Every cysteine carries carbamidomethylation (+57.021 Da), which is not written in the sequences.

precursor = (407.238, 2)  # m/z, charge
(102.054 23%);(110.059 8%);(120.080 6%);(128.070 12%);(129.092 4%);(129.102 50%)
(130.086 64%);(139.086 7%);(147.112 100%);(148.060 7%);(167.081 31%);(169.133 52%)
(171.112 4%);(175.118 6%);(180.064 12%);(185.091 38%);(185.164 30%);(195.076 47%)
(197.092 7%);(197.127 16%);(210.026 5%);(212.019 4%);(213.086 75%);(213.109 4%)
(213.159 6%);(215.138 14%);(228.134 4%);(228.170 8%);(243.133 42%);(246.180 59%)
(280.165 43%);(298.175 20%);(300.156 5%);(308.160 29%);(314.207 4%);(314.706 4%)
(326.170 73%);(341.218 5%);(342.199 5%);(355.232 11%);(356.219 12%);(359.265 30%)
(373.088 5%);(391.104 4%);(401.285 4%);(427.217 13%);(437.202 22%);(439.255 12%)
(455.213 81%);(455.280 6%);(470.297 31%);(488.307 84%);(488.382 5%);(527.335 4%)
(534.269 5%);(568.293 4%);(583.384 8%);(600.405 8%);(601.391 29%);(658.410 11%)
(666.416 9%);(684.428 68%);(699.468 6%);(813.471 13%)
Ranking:
1. (+26)-EGLEIVK [0.80]
2. other [0.20]
Labelled peaks:
147.112 → y1
488.307 → y4
455.213 → b4
213.086 → b2
326.170 → b3
130.086 → y1-17
246.180 → y2
129.102 → y1-18
195.076 → b2-18
243.133 → internal-LE
185.091 → a2
470.297 → y4-18
359.265 → y3
185.164 → internal-IV-28
601.391 → y5
308.160 → b3-18
102.054 → immonium E
437.202 → b4-18
298.175 → a3
215.138 → internal-LE-28
813.471 → parent
427.217 → a4
356.219 → internal-LEI
128.070 → a1
658.410 → y6
228.170 → y2-18
583.384 → y5-18
213.159 → internal-IV
342.199 → internal-EIV
300.156 → internal-GLE
171.112 → internal-GL
568.293 → b5

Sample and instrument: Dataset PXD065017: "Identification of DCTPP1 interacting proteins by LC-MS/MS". Biological source: Homo sapiens. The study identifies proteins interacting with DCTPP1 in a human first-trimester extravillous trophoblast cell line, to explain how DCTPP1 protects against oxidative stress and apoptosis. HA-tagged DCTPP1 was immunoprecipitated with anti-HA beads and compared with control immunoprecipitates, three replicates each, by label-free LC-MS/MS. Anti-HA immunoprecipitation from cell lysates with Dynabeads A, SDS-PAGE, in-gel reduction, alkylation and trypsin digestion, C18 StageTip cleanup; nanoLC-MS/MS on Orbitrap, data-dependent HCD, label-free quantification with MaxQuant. Sample conditions: strain: HTR-8/SVneo; material: cell lysate; treatment: anti-HA immunoprecipitation; extract: anti-HA immunoprecipitate, in-gel tryptic digest. Proteins were subjected to digestion with trypsin. The instrument was Orbitrap Eclipse. Charge deconvolution was applied to those fragments whose charge was readable.